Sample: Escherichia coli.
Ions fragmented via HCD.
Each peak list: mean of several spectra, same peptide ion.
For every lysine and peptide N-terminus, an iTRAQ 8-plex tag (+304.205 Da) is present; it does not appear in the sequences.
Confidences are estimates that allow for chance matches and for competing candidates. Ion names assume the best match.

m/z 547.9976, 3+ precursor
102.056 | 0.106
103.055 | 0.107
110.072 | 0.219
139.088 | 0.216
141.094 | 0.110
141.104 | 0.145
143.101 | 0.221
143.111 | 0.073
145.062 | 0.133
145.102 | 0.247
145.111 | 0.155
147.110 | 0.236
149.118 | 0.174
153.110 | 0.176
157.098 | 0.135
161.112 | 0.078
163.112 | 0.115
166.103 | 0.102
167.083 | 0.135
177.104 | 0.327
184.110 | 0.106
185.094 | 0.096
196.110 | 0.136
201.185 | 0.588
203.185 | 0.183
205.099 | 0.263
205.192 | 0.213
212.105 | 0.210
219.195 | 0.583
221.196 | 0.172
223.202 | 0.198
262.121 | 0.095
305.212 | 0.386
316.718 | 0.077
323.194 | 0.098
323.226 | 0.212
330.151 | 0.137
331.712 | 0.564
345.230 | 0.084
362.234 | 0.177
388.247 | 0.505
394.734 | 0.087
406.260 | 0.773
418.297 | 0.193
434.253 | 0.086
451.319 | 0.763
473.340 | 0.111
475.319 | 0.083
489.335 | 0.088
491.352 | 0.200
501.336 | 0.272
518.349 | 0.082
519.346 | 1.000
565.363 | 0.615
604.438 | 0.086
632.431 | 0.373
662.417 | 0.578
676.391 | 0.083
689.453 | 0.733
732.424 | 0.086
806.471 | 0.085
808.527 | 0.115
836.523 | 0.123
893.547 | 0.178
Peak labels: y1 +K 451.319, y2 +N 565.363, y3 +P 662.417, y3++ 331.712, y5 +GS 806.471, b1 +T 406.260, b2 +I 519.346, b3 +I 632.431, b4 +G 689.453, b5 +F 836.523, b6 +G 893.547, y4-NH3 732.424, y5-H2O++ 394.734, b2-H2O 501.336, a2 491.352, a3 604.438, a5 808.527, internal GS 145.062, internal SP-CO 157.098, internal SP-H2O 167.083, internal GF-CO 177.104, internal PN-CO 184.110, internal SP 185.094, internal GF 205.099, internal PN 212.105, internal GFG 262.121, whole tag 305.212
Leading candidate: TIIGFGSPNK (99%)
Formula: C61[13C]14H124N18[15N]2O20 | Intensity explained: 56% | Backbone bonds with an ion: 9 of 9 | From protein: Transketolase 1 (tktA, P27302) | Protein positions: 245-254 | Order not fixed by the main ion series: none